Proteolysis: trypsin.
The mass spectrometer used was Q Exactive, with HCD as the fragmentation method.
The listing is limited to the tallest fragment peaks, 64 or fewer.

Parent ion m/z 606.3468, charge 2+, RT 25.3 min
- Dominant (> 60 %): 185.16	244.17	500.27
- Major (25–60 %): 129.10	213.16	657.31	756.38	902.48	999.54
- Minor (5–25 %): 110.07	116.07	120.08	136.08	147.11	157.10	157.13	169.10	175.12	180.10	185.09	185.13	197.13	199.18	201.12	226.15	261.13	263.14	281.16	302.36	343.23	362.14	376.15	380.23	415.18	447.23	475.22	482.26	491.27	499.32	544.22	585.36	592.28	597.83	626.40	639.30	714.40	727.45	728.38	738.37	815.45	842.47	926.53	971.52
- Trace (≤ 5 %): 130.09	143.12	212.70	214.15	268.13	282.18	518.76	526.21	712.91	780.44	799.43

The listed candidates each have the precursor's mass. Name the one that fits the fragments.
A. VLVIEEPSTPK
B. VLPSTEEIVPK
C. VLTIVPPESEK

Choice B (VLPSTEEIVPK). Matched b and y fragment ions: 6 for A, 11 for B and 4 for C.

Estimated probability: 0.99
What each peak is:
y1: 147.11
y2: 244.17
y3: 343.23
y5: 585.36
y6: 714.40
y7: 815.45
y8: 902.48
y9: 999.54
y9++: 500.27
b2: 213.16
b7: 756.38
y1-H2O: 129.10
y1-NH3: 130.09
y2-H2O: 226.15
y9-H2O++: 491.27
b7-H2O: 738.37
a2: 185.16
a7: 728.38
int(PS-CO): 157.10
int(PS): 185.09
int(VP): 197.13
int(PSTE): 415.18
int(PSTEE): 544.22
int(PSTEEI): 657.31